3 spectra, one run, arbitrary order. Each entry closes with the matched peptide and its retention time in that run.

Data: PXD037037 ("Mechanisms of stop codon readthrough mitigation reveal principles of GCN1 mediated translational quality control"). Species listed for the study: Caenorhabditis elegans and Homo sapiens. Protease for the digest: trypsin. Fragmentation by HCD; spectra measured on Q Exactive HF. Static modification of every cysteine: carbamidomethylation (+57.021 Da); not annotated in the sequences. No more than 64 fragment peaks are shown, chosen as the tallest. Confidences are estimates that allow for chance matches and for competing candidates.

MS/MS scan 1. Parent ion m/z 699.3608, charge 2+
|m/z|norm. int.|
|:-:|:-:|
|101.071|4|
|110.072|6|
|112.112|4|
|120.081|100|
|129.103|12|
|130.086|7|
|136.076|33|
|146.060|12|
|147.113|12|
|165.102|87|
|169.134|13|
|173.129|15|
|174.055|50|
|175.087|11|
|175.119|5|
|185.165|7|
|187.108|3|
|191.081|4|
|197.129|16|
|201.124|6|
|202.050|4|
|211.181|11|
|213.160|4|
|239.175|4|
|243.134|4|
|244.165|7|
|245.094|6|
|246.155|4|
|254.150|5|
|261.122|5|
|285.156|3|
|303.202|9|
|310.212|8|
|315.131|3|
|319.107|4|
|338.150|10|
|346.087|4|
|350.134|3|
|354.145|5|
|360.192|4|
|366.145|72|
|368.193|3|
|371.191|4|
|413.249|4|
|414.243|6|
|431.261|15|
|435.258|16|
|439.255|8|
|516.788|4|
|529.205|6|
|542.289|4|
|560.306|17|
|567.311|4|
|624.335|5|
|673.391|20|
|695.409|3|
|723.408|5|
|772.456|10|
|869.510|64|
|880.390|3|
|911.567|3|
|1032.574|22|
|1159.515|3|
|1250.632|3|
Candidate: FW(+31.99)YPVIEQGVK
Match probability: 90%
Assignments:
mz,ion
101.071,imm(Q)
120.081,imm(F)
129.103,y1-H2O
130.086,y1-NH3
136.076,imm(Y)
147.113,y1
169.134,int PV-CO
185.165,int VI-CO
197.129,int PV
213.160,int VI
243.134,int IE
261.122,int YP
285.156,int QGV
303.202,y3
310.212,int PVI
315.131,int EQG
338.150,a2
360.192,int YPV
366.145,b2
371.191,int IEQ
413.249,y4-H2O
431.261,y4
435.258,y8(2+)
439.255,int PVIE
516.788,y9(2+)
529.205,b3
542.289,y5-H2O
560.306,y5
567.311,int PVIEQ
624.335,int PVIEQG
673.391,y6
772.456,y7
869.510,y8
1032.574,y9
1250.632,y10
RT (min): 124.2

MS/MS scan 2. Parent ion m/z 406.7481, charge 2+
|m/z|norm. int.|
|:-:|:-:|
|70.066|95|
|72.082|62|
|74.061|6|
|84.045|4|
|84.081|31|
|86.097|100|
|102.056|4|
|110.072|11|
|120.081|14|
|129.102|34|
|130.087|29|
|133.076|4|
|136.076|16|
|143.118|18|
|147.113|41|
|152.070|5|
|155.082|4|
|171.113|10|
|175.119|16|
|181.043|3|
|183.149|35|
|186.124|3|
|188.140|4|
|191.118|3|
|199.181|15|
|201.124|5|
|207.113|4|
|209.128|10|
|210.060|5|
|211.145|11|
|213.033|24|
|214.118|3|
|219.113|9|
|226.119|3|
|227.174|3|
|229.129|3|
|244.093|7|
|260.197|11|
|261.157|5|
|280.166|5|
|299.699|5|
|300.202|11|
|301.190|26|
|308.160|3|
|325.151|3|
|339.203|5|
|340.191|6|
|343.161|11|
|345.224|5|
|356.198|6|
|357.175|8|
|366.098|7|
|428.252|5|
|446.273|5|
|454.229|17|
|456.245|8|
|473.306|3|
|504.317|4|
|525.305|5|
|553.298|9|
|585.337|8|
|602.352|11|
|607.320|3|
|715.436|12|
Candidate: PLENVIK
Match probability: 98%
Assignments:
mz,ion
70.066,imm(P)
72.082,imm(V)
84.045,imm(E-H2O)
84.081,imm(K-NH3)
86.097,imm(L/I)
102.056,imm(E)
129.102,y1-H2O
130.087,y1-NH3
147.113,y1
183.149,a2
186.124,int NV-CO
211.145,b2
214.118,int NV
244.093,int EN
260.197,y2
325.151,int ENV-H2O
340.191,b3
343.161,int ENV
357.175,int LEN
454.229,b4
456.245,int LENV
473.306,y4
525.305,a5
553.298,b5
602.352,y5
715.436,y6
RT (min): 55.1

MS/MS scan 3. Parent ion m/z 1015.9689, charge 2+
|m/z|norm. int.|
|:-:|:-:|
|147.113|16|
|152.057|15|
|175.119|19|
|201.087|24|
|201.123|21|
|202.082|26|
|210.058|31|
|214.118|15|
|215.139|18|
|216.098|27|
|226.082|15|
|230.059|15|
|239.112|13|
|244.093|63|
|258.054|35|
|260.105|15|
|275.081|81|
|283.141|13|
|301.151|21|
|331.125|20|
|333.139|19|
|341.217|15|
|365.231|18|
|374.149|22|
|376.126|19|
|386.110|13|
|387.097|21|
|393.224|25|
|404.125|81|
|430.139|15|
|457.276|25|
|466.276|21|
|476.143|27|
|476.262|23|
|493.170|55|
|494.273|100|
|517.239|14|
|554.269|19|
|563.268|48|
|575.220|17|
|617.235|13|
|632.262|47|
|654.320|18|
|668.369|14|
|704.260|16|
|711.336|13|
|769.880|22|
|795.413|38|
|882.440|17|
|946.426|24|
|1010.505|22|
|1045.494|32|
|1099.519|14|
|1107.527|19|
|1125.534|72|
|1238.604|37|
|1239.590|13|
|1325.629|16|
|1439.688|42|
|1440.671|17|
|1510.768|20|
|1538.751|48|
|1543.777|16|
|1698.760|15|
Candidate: LAAHTPGFSGADISNVCNEA
Match probability: 99%
Assignments:
mz,ion
201.087,y2-H2O
201.123,int IS
202.082,int SN
214.118,int NV
216.098,int SGA
226.082,int NE-H2O
239.112,int HT
244.093,int NE
260.105,int VC
275.081,int CN
283.141,int SNV-H2O
301.151,int SNV
331.125,int SGAD
333.139,y3
365.231,a4
374.149,int NVC
386.110,int CNE-H2O
393.224,b4
404.125,int CNE
466.276,a5
476.143,y4-NH3
476.262,b5-H2O
493.170,y4
494.273,b5
517.239,int PGFSGA
554.269,b12-H2O(2+)
563.268,b12(2+)
575.220,y5-NH3
654.320,b14-H2O(2+)
711.336,b15-H2O(2+)
769.880,b16(2+)
795.413,b8
882.440,b9
1010.505,b11
1107.527,b12-H2O
1125.534,b12
1238.604,b13
1325.629,b14
1439.688,b15
1510.768,a16
1538.751,b16
1698.760,b17
RT (min): 102.5